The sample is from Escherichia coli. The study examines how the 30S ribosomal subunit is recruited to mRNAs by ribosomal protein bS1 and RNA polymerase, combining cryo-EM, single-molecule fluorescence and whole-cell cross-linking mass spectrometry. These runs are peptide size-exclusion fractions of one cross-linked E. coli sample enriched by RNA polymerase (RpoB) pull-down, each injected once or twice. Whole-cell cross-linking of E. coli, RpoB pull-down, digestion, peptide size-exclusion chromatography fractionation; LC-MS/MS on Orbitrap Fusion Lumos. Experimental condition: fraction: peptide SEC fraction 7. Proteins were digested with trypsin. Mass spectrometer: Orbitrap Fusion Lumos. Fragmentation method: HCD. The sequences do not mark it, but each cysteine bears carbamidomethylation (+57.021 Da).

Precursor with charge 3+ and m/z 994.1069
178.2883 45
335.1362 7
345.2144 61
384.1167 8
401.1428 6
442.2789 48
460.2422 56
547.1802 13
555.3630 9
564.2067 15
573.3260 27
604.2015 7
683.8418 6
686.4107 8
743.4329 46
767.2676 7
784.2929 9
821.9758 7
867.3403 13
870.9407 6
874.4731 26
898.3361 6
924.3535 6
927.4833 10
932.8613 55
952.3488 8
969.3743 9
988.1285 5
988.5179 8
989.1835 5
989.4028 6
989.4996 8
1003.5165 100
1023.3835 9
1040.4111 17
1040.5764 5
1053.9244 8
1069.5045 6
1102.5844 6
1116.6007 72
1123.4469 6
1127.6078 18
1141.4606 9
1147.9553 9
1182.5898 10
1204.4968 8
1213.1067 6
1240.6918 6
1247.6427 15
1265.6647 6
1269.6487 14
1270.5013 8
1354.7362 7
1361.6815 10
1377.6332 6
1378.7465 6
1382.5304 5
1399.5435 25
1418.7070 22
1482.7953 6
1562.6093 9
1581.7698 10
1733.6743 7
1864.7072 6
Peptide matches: no peptide assigned